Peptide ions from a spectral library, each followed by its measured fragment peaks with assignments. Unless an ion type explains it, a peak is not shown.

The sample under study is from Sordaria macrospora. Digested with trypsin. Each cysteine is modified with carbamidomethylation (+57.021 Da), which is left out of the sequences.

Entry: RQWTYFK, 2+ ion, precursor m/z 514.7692
74.060 = 20 <T immonium>; 84.081 = 424 <K-NH3 immonium>; 101.108 = 13 <K immonium>
120.081 = 1000 <F immonium>; 129.102 = 580 <y1-H2O+>; 130.086 = 499 <y1-NH3+>
136.076 = 553 <Y immonium>; 147.113 = 666 <y1+>; 276.171 = 96 <y2-H2O+>
277.155 = 22 <y2-NH3+>; 285.167 = 49 <b2+>; 294.181 = 492 <y2+>
443.248 = 65 <a3+>; 457.244 = 65 <y3+>; 471.244 = 61 <b3+>
506.255 = 12 <prec-NH3++>; 544.299 = 65 <a4+>; 554.283 = 187 <b4-H2O+>
555.266 = 27 <b4-NH3+>; 558.294 = 30 <y4+>; 572.294 = 487 <b4+>
707.362 = 412 <a5+>; 717.344 = 31 <b5-H2O+>; 718.332 = 45 <b5-NH3+>
735.357 = 885 <b5+>; 744.374 = 35 <y5+>; 854.432 = 485 <a6+>
882.427 = 479 <b6+>
Match confidence: confident, 99%

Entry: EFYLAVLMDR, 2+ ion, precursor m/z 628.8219
120.081 = 159 <F immonium>; 136.075 = 679 <Y immonium>; 175.119 = 268 <y1+>
249.123 = 460 <a2+>; 259.109 = 97 <b2-H2O+>; 277.118 = 372 <b2+>
284.194 = 26 <int LAV>; 360.156 = 28 <int LMD>; 404.163 = 42 <y3-NH3+>
421.185 = 110 <y3+>; 422.171 = 236 <b3-H2O+>; 440.180 = 118 <b3+>
534.272 = 464 <y4+>; 535.255 = 134 <b4-H2O+>; 606.286 = 35 <b5-H2O+>
633.338 = 532 <y5+>; 704.376 = 1000 <y6+>; 817.457 = 568 <y7+>
980.521 = 438 <y8+>
Match confidence: confident, 99%

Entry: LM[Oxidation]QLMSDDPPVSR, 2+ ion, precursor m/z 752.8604
175.119 = 34 <y1+>; 197.129 = 32 <b2-CH4SO+>; 214.155 = 28 <int QL-CO>
217.137 = 67 <int LM-CO>; 242.150 = 27 <int QL>; 245.132 = 36 <int LM>
261.127 = 63 <b2+>; 262.151 = 69 <y2+>; 276.101 = 14 <int M[Oxidation]Q>
325.188 = 21 <b3-CH4SO+>; 372.158 = 40 <b3-NH3+>; 373.190 = 110 <int QLM>
389.186 = 83 <b3+>; 458.274 = 62 <y4+>; 474.276 = 16 <a4+>
502.269 = 28 <b4+>; 537.319 = 26 <y5-H2O+>; 538.302 = 22 <y5-NH3+>
555.325 = 1000 <y5+>; 633.313 = 10 <b5+>; 670.352 = 48 <y6+>
785.376 = 23 <y7+>; 872.411 = 118 <y8+>; 1003.449 = 67 <y9+>
1116.531 = 38 <y10+>; 1244.596 = 46 <y11+>
Match confidence: confident, 98%

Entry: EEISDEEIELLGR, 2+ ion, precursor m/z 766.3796
173.128 = 30 <int IS-CO>; 175.119 = 58 <y1+>; 201.123 = 43 <int IS>
203.066 = 31 <int SD>; 215.115 = 10 <y2-NH3+>; 215.138 = 16 <int EI-CO>
231.098 = 218 <a2+>; 232.140 = 213 <y2+>; 241.082 = 184 <b2-H2O+>
243.133 = 19 <int EI>; 245.077 = 30 <int DE>; 259.092 = 507 <b2+>
298.139 = 30 <int ISD-H2O>; 316.150 = 24 <int ISD>; 332.108 = 54 <int SDE>
345.225 = 126 <y3+>; 354.166 = 108 <b3-H2O+>; 372.175 = 62 <b3+>
374.119 = 28 <int DEE>; 441.197 = 60 <b4-H2O+>; 445.191 = 19 <int EISD>
458.308 = 182 <y4+>; 459.209 = 10 <b4+>; 461.150 = 55 <int SDEE>
556.222 = 36 <b5-H2O+>; 569.339 = 15 <y5-H2O+>; 574.233 = 48 <b5+>
587.350 = 299 <y5+>; 685.265 = 40 <b6-H2O+>; 700.434 = 303 <y6+>
703.275 = 32 <b6+>; 811.463 = 33 <y7-H2O+>; 814.304 = 31 <b7-H2O+>
829.478 = 299 <y7+>; 832.317 = 17 <b7+>; 940.510 = 54 <y8-H2O+>
958.517 = 352 <y8+>; 1055.534 = 14 <y9-H2O+>; 1056.516 = 12 <y9-NH3+>
1073.550 = 380 <y9+>; 1142.560 = 64 <y10-H2O+>; 1160.580 = 1000 <y10+>
1255.657 = 17 <y11-H2O+>; 1273.662 = 295 <y11+>
Match confidence: confident, 99%

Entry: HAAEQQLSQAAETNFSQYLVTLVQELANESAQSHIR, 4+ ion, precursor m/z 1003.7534
280.141 = 34 <b3+>; 287.135 = 52 <int SQA>; 288.203 = 44 <y2+>
314.208 = 31 <int LVT>; 363.167 = 55 <int TNF>; 379.161 = 57 <int SQY>
409.182 = 82 <b4+>; 425.264 = 74 <y3+>; 512.295 = 153 <y4+>
524.252 = 38 <b10-NH3++>; 537.242 = 152 <b5+>; 640.347 = 57 <y5+>
665.300 = 693 <b6+>; 711.389 = 118 <y6+>; 733.356 = 25 <y13-NH3++>
761.350 = 24 <b7-NH3+>; 778.383 = 750 <b7+>; 798.422 = 279 <y7+>
847.410 = 248 <b8-H2O+>; 865.419 = 332 <b8+>; 927.457 = 175 <y8+>
947.994 = 55 <y17++>; 975.461 = 158 <b9-H2O+>; 993.471 = 312 <b9+>
1041.505 = 434 <y9+>; 1064.511 = 1000 <b10+>; 1112.547 = 527 <y10+>
1135.547 = 458 <b11+>; 1225.627 = 350 <y11+>; 1264.597 = 128 <b12+>
1354.676 = 328 <y12+>; 1365.642 = 38 <b13+>; 1465.693 = 120 <y13-NH3+>
1482.728 = 540 <y13+>; 1581.796 = 438 <y14+>; 1626.743 = 213 <b15+>
1694.882 = 187 <y15+>; 1795.946 = 165 <y16+>; 1893.944 = 68 <y34-NH3++>
1894.987 = 82 <y17+>; 2008.052 = 286 <y18+>; 2171.140 = 210 <y19+>
2386.247 = 375 <y21+>; 2533.265 = 108 <y22+>
Match confidence: confident, 99%

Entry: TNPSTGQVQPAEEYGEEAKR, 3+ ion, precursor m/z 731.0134
167.081 = 24 <int PS-H2O>; 169.097 = 41 <int PA>; 175.119 = 69 <y1+>
185.092 = 51 <int PS>; 188.103 = 36 <a2+>; 198.087 = 22 <b2-H2O+>
199.071 = 46 <b2-NH3+>; 216.097 = 270 <b2+>; 228.135 = 54 <int QV>
268.129 = 64 <int PST-H2O>; 285.156 = 40 <a3+>; 286.138 = 18 <int PST>
296.123 = 13 <b3-NH3+>; 298.140 = 63 <int PAE>; 374.168 = 10 <int STGQ>
374.250 = 42 <y3+>; 386.202 = 22 <int TGQV>; 426.714 = 14 <y7++>
427.181 = 44 <int PAEE>; 471.220 = 160 <int PSTGQ>; 503.292 = 53 <y4+>
570.288 = 120 <int PSTGQV>; 639.801 = 26 <y11++>; 689.357 = 249 <y6+>
695.321 = 68 <y12-NH3++>; 852.420 = 169 <y7+>; 963.450 = 13 <y8-H2O+>
981.464 = 186 <y8+>; 1092.498 = 29 <y9-H2O+>; 1181.533 = 29 <y10+>
1261.567 = 25 <y11-NH3+>; 1278.592 = 1000 <y11+>
Match confidence: confident, 99%